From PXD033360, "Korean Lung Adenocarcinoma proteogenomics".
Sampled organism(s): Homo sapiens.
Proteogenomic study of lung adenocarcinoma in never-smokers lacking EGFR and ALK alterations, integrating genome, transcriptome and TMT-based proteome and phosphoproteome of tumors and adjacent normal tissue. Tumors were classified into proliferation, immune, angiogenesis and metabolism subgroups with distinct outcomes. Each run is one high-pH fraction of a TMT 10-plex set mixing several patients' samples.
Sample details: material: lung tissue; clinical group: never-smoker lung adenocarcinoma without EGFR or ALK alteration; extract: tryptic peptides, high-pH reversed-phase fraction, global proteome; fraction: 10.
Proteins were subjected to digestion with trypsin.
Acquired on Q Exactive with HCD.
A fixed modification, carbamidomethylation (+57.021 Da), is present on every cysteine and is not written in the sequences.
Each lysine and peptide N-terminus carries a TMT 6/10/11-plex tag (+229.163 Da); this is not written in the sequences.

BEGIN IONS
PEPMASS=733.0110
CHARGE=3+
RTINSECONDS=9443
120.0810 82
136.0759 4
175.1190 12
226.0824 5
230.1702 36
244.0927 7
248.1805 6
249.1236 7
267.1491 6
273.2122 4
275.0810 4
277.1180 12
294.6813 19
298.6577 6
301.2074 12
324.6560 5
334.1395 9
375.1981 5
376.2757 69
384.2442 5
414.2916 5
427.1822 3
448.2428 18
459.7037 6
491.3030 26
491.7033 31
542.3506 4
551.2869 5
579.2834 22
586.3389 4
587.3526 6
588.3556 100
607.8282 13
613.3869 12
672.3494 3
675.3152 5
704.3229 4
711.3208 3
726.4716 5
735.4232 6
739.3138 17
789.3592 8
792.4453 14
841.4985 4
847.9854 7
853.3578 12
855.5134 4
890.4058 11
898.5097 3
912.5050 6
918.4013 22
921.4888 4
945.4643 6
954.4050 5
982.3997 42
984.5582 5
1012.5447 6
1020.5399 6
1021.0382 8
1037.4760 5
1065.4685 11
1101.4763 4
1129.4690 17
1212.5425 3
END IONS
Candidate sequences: {"AM[+15.9949]MCNEFFEGFPDK": "firm"}
Molecular formula: C92[13C]8H147N19[15N]2O28S3 | Monoisotopic mass: 2196.0096 Da | Share of listed intensity explained: 74% | Bonds covered: 13 of 13 | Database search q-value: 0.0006 | Source protein: Protein S100-A4 (S100A4, P26447) | Residues: 83-96 | Protein's organism: Homo sapiens | Precursor neutral mass: 2196.011 Da | Cleavage: one end was not made by the enzyme | Order not shown by the fragments: none
Identified fragments:
y(1): 376.2757
y(2): 491.3030
y(3): 588.3556
y(3)(2+): 294.6813
y(4): 735.4232
y(5): 792.4453
y(6): 921.4888
b(1): 301.2074
b(2): 448.2428
b(3): 579.2834
b(4): 739.3138
b(5): 853.3578
b(6): 982.3997
b(7): 1129.4690
b(2)-64: 384.2442
b(4)-64: 675.3152
b(5)-64: 789.3592
b(6)-64: 918.4013
b(7)-64: 1065.4685
b(8)-64: 1212.5425
a(1): 273.2122
a(3): 551.2869
a(4): 711.3208
a(6): 954.4050
a(7): 1101.4763
int(NE-18): 226.0824
int(NE): 244.0927
int(EF-28): 249.1236
int(CN): 275.0810
int(EF): 277.1180
int(FEG): 334.1395
Imm-F: 120.0810
intact tag: 230.1702